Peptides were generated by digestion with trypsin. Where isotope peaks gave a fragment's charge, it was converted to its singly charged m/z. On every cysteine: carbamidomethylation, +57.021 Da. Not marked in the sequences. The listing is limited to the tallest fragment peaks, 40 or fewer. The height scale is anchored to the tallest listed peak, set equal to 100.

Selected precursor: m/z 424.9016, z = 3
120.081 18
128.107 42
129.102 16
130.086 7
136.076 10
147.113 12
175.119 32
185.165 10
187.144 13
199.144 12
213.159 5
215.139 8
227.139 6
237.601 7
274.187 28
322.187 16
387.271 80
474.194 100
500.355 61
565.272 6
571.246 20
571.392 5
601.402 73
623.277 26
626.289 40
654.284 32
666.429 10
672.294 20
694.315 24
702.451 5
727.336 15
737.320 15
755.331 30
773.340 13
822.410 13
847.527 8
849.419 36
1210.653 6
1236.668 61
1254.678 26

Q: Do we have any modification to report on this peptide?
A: No, there is none to report.

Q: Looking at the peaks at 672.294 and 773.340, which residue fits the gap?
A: A residue mass of 101.048, that of threonine (T), matches the observed gap of 101.046.

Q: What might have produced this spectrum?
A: SRDDPTTLLVR, secure, 99%

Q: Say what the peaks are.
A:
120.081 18 n/a
128.107 42 n/a
129.102 16 n/a
130.086 7 n/a
136.076 10 n/a
147.113 12 n/a
175.119 32 y1
185.165 10 int(LV-CO)
187.144 13 int(TL-CO)
199.144 12 n/a
213.159 5 int(LV)
215.139 8 int(TL)
227.139 6 n/a
237.601 7 b4++
274.187 28 y2
322.187 16 n/a
387.271 80 y3
474.194 100 b4
500.355 61 y4
565.272 6 n/a
571.246 20 b5
571.392 5 n/a
601.402 73 y5
623.277 26 n/a
626.289 40 n/a
654.284 32 b6-H2O
666.429 10 n/a
672.294 20 b6
694.315 24 n/a
702.451 5 y6
727.336 15 n/a
737.320 15 n/a
755.331 30 b7-H2O
773.340 13 b7
822.410 13 n/a
847.527 8 n/a
849.419 36 n/a
1210.653 6 n/a
1236.668 61 n/a
1254.678 26 n/a

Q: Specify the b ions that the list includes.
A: b4, b5, b6 and b7.

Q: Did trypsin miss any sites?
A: Missed after R2; count 1.

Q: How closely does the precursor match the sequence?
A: Theoretical m/z 424.9017; mass error -0.3 ppm.

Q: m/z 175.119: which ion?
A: m/z 175.119, ion y1, the last residue (R), charge 1+.